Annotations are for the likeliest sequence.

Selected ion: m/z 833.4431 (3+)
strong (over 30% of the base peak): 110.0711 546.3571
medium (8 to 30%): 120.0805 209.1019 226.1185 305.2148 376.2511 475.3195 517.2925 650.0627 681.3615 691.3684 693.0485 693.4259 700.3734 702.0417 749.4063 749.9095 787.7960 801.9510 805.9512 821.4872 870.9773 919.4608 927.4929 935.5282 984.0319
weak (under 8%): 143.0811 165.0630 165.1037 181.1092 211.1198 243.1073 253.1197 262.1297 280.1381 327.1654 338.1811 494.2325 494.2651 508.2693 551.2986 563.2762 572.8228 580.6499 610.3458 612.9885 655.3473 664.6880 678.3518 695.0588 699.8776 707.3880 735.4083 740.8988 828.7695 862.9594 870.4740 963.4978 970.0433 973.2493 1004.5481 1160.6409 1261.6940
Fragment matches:
y2	253.1197
b1	376.2511
b2	475.3195
b3	546.3571
b4	693.4259
b5	821.4872
b6	935.5282
b8	1160.6409
b9	1261.6940
b10++	699.8776
b11++	749.4063
b12++	805.9512
b13++	870.4740
b14++	927.4929
b15++	984.0319
b10-NH3++	691.3684
b11-NH3++	740.8988
AA internal	143.0811
HA-CO internal	181.1092
HA internal	209.1019
PQ internal	226.1185
QN internal	243.1073
HAA internal	280.1381
PQT internal	327.1654
THV internal	338.1811
ENLH internal	494.2325
imm. H	110.0711
imm. F	120.0805
cleaved tag	305.2148
b11++ M+1	749.9095
b13++ M+1	870.9773
ID: [TMTpro]-AVAFQNPQTHVIENLHAAAY (secure, 99%)
Theoretical neutral mass: 2497.3038 Da; Matched intensity: 69%; Order taken from the database: P7-Q8, H16-A18, A19-Y20

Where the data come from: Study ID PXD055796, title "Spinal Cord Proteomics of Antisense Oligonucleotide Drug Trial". Sampled organism(s): Homo sapiens. Recorded for this sample: run type: fraction series; material: spinal cord tissue; extract: high-pH reversed-phase peptide fraction; fraction: 87. Proteolysis was carried out with trypsin. Tandem mass spectra were obtained on Orbitrap Astral by means of HCD fragmentation.